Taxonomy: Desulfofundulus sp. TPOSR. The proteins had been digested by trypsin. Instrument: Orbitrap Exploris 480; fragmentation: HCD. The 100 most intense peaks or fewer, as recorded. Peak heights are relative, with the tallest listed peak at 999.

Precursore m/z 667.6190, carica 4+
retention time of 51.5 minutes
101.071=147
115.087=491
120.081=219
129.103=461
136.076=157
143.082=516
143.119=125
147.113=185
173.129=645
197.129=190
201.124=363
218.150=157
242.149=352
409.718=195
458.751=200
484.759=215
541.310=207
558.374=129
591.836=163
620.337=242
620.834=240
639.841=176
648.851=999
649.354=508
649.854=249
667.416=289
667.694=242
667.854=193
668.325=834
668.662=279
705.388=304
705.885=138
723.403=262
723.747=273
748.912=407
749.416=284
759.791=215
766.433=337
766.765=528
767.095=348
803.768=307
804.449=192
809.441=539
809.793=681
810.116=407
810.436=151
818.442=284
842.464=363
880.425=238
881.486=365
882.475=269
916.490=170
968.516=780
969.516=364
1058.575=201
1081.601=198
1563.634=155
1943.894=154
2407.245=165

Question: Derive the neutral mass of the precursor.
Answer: Mass (neutral) 2666.447 Da, computed as (m/z − 1.00728) × 4.

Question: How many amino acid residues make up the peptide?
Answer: 27 residues in total.

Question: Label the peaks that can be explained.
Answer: 115.087 a2, 120.081 immonium F, 129.103 y1-H2O, 143.082 b2, 147.113 y1, 201.124 y2-NH3, 218.150 y2, 242.149 b3, 458.751 b8²⁺, 484.759 y10²⁺, 541.310 y11²⁺, 591.836 y12²⁺, 620.337 y13²⁺, 620.834 y13²⁺ 13C, 639.841 y14-H2O²⁺, 648.851 y14²⁺, 649.354 y14²⁺ 13C, 649.854 y14²⁺ 13C2, 705.388 y15²⁺, 705.885 y15²⁺ 13C, 723.403 y22³⁺, 748.912 y16²⁺, 749.416 y16²⁺ 13C, 766.433 y23³⁺, 766.765 y23³⁺ 13C, 767.095 y23³⁺ 13C2, 809.441 y24³⁺, 842.464 y25³⁺, 881.486 y9, 916.490 b8, 968.516 y10, 969.516 y10 13C, 1058.575 b10, 1081.601 y11

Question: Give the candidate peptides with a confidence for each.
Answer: AAVEEIFRAALSLGGTLSGEHGIGIAK [near certain]